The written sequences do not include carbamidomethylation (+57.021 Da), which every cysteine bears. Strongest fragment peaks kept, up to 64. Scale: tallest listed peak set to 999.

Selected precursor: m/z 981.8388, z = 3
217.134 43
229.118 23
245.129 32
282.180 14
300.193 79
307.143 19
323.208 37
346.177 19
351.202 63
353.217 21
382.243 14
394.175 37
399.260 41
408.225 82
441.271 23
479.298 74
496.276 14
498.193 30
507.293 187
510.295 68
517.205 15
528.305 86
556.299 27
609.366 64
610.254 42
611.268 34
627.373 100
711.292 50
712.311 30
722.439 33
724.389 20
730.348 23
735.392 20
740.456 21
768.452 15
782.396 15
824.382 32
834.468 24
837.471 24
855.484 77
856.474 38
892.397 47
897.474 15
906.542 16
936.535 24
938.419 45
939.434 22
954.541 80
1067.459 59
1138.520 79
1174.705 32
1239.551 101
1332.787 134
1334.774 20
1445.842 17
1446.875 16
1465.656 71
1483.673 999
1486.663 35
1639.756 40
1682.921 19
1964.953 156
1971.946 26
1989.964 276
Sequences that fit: {"SVIVEVLDVPGPVGVPFTAENLTSESCK": 0.99}
Elemental formula: C130H211N31O44S
Monoisotopic mass: 2942.4947 Da
Cleavages seen: 18 of 27
Observed mass: 2942.495 Da
Order not fixed by the main ion series: S1-I3, P10-V13, G14-V15, P16-F17, S24-E25, C27-K28
Ion assignments: y(13)+ = 1483.673, y(19)+ = 1989.964, internal-PGPVGV = 507.293, y(11)+ = 1239.551, b(6)+ = 627.373, b(5)+ = 528.305, internal-PGPVG = 408.225, b(9)+ = 954.541, b(3)+ = 300.193, y(10)+ = 1138.520, b(8)+ = 855.484, y(13)-H2O+ = 1465.656, b(5)-H2O+ = 510.295, b(6)-H2O+ = 609.366, internal-VPGP = 351.202, y(9)+ = 1067.459, y(6)+ = 711.292, y(8)+ = 938.419, internal-PF-CO = 217.134, y(5)+ = 610.254, b(4)+ = 399.260, y(15)+ = 1639.756, y(3)+ = 394.175, y(11)-H2O++ = 611.268, b(7)-H2O+ = 722.439, internal-PF = 245.129, y(7)+ = 824.382, y(19)-H2O+ = 1971.946, b(8)-H2O+ = 837.471, b(9)-H2O+ = 936.535, internal-VIVE = 441.271, internal-VE = 229.118, internal-PVGV = 353.217, b(7)+ = 740.456, y(2)+ = 307.143, internal-PFT = 346.177, b(3)-H2O+ = 282.180

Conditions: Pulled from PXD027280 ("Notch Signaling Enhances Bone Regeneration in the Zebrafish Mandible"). Sample from Danio rerio. The sample: material: regenerating mandible tissue. The digest was prepared with trypsin. Mass spectrometer used: Q Exactive HF. Multiply charged fragments may be listed at their singly charged m/z, since the data were charge-deconvoluted.